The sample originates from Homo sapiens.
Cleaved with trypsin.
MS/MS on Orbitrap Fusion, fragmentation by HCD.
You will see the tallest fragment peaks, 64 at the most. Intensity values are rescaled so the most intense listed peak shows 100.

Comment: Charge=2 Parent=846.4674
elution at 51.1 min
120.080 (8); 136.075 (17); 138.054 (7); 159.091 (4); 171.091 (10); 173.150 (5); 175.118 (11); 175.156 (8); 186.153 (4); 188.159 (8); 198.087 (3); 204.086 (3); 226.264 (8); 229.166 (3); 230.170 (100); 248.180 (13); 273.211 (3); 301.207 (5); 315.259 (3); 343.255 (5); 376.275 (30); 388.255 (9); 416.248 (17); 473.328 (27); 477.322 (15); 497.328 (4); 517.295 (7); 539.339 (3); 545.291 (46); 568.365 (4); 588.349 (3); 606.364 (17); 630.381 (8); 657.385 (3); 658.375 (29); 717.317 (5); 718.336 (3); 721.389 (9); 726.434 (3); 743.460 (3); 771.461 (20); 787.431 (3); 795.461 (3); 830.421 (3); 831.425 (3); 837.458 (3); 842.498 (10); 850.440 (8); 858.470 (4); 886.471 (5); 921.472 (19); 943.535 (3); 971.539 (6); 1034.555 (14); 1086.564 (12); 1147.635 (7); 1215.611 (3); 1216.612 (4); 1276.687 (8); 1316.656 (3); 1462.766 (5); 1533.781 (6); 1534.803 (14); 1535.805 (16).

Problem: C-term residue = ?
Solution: Residue: lysine (K).

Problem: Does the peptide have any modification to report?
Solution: Yes, this peptide has a TMT 6/10/11-plex tag on the N-terminus and a TMT 6/10/11-plex tag on K10.

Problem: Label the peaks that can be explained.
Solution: 230.170 (whole tag), 545.291 (b2), 376.275 (y1), 658.375 (b3), 771.461 (b4), 921.472 (y6), 416.248 (b1), 606.364 (y3), 477.322 (y2), 1034.555 (y7), 1086.564 (b7), 842.498 (b5), 721.389 (y4), 388.255 (a1), 1276.687 (y9), 630.381 (a3), 850.440 (y5), 1147.635 (y8), 517.295 (a2), 971.539 (b6), 159.091 (immonium W), 1216.612 (b8 iso1), 1215.611 (b8), 837.458 (parent-H2O^2), 743.460 (a4), 588.349 (y3-H2O), 1316.656 (b9)

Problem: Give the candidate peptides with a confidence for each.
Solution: {"(tmt)-WEIIAEDETK(tmt)": 0.99}

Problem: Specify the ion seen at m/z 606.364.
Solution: m/z 606.364 = y3; the last 3 residues (ETK), charge 1+.

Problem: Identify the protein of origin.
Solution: Transcription initiation factor TFIID subunit 7 (TAF7, Q15545), residues 181 to 190.

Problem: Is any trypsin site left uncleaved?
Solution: No missed cleavages.